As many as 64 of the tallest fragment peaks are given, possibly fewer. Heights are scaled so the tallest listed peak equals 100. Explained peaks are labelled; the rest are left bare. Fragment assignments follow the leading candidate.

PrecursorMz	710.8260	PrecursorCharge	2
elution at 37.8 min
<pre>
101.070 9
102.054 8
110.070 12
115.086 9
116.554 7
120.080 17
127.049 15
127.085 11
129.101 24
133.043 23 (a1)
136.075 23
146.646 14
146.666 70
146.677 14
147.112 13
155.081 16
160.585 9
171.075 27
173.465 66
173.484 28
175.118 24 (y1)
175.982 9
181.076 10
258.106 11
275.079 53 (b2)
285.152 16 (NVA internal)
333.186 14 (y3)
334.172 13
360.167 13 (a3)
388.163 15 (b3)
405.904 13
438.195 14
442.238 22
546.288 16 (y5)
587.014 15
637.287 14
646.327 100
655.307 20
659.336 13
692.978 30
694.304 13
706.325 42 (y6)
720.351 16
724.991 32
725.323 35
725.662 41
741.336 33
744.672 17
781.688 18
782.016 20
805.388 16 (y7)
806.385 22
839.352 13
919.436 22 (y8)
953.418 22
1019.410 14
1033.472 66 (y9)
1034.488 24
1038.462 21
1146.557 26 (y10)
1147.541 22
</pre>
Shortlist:
* C[Carbamidomethyl]NINNVC[Carbamidomethyl]NVASR [99%]
Modifications: carbamidomethylation on C1 and carbamidomethylation on C7 | Chemical formula: C54H93N21O20S2 | Calculated monoisotopic mass: 1419.6347 Da | Share of listed intensity explained: 25% | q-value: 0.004 | Protein: Collagen alpha-5(IV) chain-like isoform X2 (ROHU_004517, A0A498NLK2) | Residues: 1464-1475 | Neutral mass: 1419.637 Da

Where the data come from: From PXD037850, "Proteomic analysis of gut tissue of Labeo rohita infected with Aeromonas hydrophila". The sample derives from Labeo rohita. Sample details: material: intestine tissue; treatment: vehicle (PBS injection); time: 48 hours post infection. The digest was prepared with trypsin. Instrument and fragmentation method: Orbitrap Fusion, HCD.